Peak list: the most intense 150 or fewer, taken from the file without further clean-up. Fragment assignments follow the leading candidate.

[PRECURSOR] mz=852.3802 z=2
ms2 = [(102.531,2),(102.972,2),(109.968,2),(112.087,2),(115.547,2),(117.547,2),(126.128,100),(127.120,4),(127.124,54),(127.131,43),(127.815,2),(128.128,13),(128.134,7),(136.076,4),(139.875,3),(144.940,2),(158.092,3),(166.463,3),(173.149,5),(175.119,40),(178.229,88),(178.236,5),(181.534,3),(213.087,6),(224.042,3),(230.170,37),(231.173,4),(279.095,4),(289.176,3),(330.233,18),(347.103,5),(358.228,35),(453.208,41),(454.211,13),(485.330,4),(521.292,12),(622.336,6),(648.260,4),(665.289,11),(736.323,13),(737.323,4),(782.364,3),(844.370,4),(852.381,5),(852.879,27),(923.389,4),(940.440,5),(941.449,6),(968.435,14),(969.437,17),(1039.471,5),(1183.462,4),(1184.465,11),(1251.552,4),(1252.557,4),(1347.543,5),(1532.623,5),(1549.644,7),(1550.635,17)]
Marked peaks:
  112.09 immonium R-NH3
  126.13 reporter ion
  127.12 reporter ion
  127.12 reporter ion
  127.13 reporter ion
  128.13 reporter ion
  128.13 reporter ion
  136.08 immonium Y
  158.09 y1-NH3
  175.12 y1
  213.09 int(PD)
  230.17 tag ion
  231.17 tag ion iso1
  279.10 int(DY)
  330.23 a1
  347.10 int(C(+57.02)GE)
  358.23 b1
  453.21 y3
  454.21 y3 iso1
  521.29 b2
  622.34 b3
  648.26 y5-NH3
  665.29 y5
  736.32 y6
  737.32 y6 iso1
  782.36 b4
  852.38 precursor^2+
  940.44 a6
  968.44 b6
  1039.47 b7
  1183.46 y10
  1251.55 b9
  1252.56 b9 iso1
Best match: (+229.16)-QYTC(+57.02)GEAPDYDR
Conf.: 99%
Calculated mass: 1702.7460 Da | Precursor mass error: -0.1 ppm | Matched intensity: 69% | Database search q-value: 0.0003 | Source protein: Glutathione S-transferase Mu 5 (Gstm5, Q9Z1B2) | Location: 36-47 | Organism: Rattus norvegicus | Neutral mass: 1702.746 Da | Order not fixed by the main ion series: G5-E6, P8-D9, Y10-D11

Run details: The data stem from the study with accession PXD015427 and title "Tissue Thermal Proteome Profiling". The sample analysed here came from Rattus norvegicus. Protein digestion was performed with trypsin. The peptide ions were fragmented by HCD; the mass spectrometer was Q Exactive.